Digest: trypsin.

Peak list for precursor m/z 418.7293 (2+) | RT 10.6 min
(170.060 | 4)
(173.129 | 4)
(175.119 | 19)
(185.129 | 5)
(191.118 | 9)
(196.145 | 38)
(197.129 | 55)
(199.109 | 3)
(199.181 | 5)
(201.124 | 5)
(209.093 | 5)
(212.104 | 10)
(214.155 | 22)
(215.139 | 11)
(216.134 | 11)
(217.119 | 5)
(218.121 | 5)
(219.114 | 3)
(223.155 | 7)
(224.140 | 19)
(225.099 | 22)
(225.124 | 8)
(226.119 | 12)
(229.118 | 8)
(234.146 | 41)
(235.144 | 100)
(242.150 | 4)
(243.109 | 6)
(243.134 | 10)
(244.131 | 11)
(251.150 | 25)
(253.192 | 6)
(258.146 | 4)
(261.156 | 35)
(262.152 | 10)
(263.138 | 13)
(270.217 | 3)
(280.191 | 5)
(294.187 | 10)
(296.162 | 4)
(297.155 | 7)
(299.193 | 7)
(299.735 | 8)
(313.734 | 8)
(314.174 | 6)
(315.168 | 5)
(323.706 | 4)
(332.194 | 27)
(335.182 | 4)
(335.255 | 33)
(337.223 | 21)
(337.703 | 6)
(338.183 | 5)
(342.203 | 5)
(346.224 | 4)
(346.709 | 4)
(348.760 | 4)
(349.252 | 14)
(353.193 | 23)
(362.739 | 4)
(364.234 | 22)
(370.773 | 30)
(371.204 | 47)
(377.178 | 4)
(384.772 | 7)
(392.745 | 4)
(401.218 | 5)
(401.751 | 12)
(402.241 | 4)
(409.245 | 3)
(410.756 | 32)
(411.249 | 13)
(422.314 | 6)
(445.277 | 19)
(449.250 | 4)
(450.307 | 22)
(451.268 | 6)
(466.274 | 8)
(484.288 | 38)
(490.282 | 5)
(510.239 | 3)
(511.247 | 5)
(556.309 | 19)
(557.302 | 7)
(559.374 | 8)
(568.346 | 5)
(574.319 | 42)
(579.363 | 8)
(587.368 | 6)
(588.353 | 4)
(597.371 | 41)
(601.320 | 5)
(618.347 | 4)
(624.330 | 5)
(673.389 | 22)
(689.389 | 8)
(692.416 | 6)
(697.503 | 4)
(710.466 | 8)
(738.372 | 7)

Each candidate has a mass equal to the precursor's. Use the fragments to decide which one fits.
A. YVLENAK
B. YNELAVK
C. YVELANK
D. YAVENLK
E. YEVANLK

Result: C, YVELANK. Matching b and y ions: 4 for A, 1 for B, 6 for C, 1 for D and 2 for E.

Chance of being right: 99%
Assignments: 261.16 is y2 | 332.19 is y3 | 445.28 is y4 | 574.32 is y5 | 673.39 is y6 | 263.14 is b2 | 244.13 is y2-NH3 | 315.17 is y3-NH3 | 556.31 is y5-H2O | 235.14 is a2 | 342.20 is int. VEL